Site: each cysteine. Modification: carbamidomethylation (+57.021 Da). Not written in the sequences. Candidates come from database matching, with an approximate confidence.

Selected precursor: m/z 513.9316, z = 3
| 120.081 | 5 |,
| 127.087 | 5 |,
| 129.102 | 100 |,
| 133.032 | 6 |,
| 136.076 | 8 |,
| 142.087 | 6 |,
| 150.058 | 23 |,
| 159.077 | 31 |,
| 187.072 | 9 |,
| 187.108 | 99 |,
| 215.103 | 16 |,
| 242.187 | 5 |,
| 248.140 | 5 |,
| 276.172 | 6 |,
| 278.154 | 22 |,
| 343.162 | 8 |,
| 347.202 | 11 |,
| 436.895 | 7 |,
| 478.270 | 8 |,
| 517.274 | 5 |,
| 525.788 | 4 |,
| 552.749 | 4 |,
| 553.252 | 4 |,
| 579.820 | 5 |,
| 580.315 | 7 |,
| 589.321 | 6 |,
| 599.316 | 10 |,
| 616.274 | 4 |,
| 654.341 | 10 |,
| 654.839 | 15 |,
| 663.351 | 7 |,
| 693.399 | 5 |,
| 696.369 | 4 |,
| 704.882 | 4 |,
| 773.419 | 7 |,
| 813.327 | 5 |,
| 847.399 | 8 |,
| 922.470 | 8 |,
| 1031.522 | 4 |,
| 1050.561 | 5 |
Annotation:
ion	m/z
Imm-F	120.081
y1	150.058
a2	187.108
b2	215.103
internal IK	242.187
internal FK	276.172
y2	278.154
b3	343.162
y6^2+	347.202
y4	478.270
y9-17^2+	517.274
y9^2+	525.788
y10^2+	599.316
y11-18^2+	654.341
y11-17^2+	654.839
y11^2+	663.351
y6	693.399
b7	847.399
y8	922.470
y9	1050.561
Sequences that fit:
1. DVQFKNDSKSIKM: high, 99%
PTMs: none
Precursor mass error: -2.1 ppm
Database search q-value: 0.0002
From protein: Kinesin-like protein KIF20B isoform X1 (LOC113499871, A0A7E5W7P1)
Location: 761-773
Protein's organism: Trichoplusia ni
Neutral mass: 1538.773 Da

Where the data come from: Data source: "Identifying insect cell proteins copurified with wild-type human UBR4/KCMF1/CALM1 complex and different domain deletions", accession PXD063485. This sample is of Trichoplusia ni origin. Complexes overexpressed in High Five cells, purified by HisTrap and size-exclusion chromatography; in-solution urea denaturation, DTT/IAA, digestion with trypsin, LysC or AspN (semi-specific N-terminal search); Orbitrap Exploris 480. Recorded for this sample: strain: High Five cells; material: purified recombinant human UBR4/KCMF1/CALM1 complex with copurified insect proteins; extract: HisTrap affinity and size-exclusion purification. Proteolytic enzyme: Asp-N. Fragment spectra were generated by HCD and measured on Orbitrap Exploris 480.